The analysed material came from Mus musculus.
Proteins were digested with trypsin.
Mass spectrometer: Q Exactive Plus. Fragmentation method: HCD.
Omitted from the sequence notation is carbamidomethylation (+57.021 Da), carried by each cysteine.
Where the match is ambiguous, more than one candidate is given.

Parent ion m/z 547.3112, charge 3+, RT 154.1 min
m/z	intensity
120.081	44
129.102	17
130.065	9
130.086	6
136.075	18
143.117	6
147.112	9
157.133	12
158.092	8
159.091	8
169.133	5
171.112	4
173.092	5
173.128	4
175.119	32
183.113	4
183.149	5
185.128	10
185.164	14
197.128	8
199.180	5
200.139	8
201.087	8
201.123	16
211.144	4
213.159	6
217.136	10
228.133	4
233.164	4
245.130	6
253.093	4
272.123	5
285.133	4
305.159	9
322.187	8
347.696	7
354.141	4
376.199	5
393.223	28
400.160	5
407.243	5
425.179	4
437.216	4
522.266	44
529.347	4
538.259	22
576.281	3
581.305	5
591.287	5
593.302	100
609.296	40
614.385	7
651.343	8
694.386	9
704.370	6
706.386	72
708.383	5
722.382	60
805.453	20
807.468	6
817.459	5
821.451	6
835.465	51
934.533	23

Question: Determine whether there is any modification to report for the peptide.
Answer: None.

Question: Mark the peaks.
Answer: 175.119 (y1) | 322.187 (y2) | 393.223 (y3) | 522.266 (y4) | 593.302 (y5) | 706.386 (y6) | 805.453 (y7) | 185.128 (b2) | 538.259 (b5) | 609.296 (b6) | 722.382 (b7) | 835.465 (b8) | 934.533 (b9) | 158.092 (y1-NH3) | 376.199 (y3-NH3) | 576.281 (y5-NH3) | 591.287 (b6-H2O) | 704.370 (b7-H2O) | 817.459 (b8-H2O) | 157.133 (a2) | 581.305 (a6) | 694.386 (a7) | 807.468 (a8) | 173.092 (internal-AE-CO) | 185.164 (internal-LV-CO) | 201.087 (internal-AE) | 213.159 (internal-LV) | 253.093 (internal-HD) | 272.123 (internal-AEA) | 354.141 (internal-THD) | 425.179 (internal-THDA) | 437.216 (internal-HDAI) | 120.081 (imm(F))

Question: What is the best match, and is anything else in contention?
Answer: ALTHDAILVIAEAFR (confidence 99%)

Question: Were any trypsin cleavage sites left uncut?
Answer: Zero missed sites.

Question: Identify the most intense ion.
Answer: At m/z 593.302: y5, corresponding to the last 5 residues (AEAFR), charge 1+.

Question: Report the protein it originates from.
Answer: Glutamate receptor 3 (Gria3, Q9Z2W9), residues 302 to 316.

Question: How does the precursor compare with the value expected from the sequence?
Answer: Calculated m/z: 547.3104; error: +1.5 ppm.